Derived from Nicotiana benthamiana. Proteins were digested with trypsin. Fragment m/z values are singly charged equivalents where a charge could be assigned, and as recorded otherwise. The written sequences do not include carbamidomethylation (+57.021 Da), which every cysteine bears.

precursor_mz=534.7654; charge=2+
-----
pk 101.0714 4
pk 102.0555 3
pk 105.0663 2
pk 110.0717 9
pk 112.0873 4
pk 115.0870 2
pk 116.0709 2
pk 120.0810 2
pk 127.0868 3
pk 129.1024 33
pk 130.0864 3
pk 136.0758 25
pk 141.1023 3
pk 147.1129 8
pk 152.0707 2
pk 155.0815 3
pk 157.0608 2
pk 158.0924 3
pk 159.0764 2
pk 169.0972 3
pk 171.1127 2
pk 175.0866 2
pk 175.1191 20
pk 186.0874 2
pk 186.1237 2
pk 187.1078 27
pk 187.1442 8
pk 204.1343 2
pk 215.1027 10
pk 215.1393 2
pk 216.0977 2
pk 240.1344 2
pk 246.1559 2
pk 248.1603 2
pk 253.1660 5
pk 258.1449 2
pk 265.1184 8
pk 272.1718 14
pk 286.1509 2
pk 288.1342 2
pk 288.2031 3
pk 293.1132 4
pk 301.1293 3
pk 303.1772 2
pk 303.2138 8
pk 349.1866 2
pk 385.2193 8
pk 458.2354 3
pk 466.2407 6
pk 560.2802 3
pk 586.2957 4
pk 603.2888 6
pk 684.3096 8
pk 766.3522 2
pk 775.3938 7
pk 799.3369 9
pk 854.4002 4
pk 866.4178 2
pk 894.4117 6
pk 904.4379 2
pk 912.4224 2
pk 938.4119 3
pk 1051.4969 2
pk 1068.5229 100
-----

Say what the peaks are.
m/z 101.0714: imm Q
m/z 112.0873: imm R-NH3
m/z 136.0758: imm Y
m/z 158.0924: y1-NH3
m/z 175.1191: y1
m/z 253.1660: b2-NH3
m/z 286.1509: y2-NH3
m/z 303.1772: y2
m/z 385.2193: b3
m/z 466.2407: y3
m/z 603.2888: b4
m/z 684.3096: y4
m/z 766.3522: b5
m/z 799.3369: y5
m/z 866.4178: a6
m/z 894.4117: b6
m/z 938.4119: y6-NH3
m/z 1068.5229: precursor

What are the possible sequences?
IRDW(diox)YQR
P(correct): 90%

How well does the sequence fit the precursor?
The calculated m/z comes out at 534.7647, for an error of +1.3 ppm.